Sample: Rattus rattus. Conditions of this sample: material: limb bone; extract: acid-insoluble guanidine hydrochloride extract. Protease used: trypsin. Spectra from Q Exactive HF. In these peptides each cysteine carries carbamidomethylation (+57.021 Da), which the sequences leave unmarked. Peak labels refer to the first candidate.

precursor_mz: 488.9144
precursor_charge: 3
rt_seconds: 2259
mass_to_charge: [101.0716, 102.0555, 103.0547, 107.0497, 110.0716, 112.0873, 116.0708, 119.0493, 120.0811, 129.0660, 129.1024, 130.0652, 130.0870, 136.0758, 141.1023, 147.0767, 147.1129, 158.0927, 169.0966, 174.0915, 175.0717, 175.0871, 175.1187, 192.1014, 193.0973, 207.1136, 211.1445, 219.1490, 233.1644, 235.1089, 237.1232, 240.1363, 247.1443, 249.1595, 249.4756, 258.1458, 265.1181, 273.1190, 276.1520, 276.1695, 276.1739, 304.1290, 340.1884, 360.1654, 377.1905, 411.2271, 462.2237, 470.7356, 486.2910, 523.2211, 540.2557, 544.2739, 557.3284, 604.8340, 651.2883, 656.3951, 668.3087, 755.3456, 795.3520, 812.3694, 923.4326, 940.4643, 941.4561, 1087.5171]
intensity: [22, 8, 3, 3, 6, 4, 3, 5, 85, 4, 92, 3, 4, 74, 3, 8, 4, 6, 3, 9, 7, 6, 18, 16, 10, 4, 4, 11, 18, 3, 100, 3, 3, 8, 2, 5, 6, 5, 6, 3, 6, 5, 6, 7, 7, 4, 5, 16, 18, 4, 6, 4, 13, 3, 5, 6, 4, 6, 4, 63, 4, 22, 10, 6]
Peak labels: 101.0716 [imm(Q)] | 112.0873 [imm(R-NH3)] | 120.0811 [imm(F)] | 136.0758 [imm(Y)] | 158.0927 [y1-NH3] | 175.1187 [y1] | 237.1232 [a2] | 265.1181 [b2] | 273.1190 [GSQ internal] | 276.1695 [FK internal] | 360.1654 [y2-NH3] | 377.1905 [y2] | 462.2237 [y7-NH3^2] | 470.7356 [y7^2] | 523.2211 [y3-NH3] | 540.2557 [y3] | 544.2739 [y8^2] | 651.2883 [y4-NH3] | 668.3087 [y4] | 755.3456 [y5] | 795.3520 [y6-NH3] | 812.3694 [y6] | 923.4326 [y7-NH3] | 940.4643 [y7] | 1087.5171 [y8]
Top candidate: TYLFKGSQYW(+15.99)R, 90%
Formula: C70H97N17O18 | Theoretical neutral mass: 1463.7197 Da | Explained intensity: 59% | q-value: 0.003 | Protein: Aa1018 (Vtn, Q7TQ11) | Precursor neutral mass: 1463.721 Da | Order not fixed by the main ion series: T1-Y2